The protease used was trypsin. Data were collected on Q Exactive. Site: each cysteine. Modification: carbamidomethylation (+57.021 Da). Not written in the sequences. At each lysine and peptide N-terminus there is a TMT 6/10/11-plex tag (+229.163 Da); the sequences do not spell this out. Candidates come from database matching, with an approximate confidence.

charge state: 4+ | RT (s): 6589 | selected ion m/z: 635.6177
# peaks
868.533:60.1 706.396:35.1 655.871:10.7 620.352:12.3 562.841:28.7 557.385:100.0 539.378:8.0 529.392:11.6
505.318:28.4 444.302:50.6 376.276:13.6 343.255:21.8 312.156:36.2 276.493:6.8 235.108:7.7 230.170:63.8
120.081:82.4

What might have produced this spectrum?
{"ITLPVDFITADKFDEK": 0.99}

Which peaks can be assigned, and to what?
120.081: imm. F | 230.170: cleaved tag | 312.156: internal PVD | 343.255: b1 | 376.276: y1 | 444.302: b2 | 505.318: y2 | 529.392: a3 | 539.378: b3-H2O | 557.385: b3 | 562.841: y5++ | 620.352: y3 | 655.871: y7++ | 706.396: y8++ | 868.533: b6

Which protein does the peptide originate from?
Phosphoglycerate kinase (pgk1, Q7ZV29), residues 280 to 295.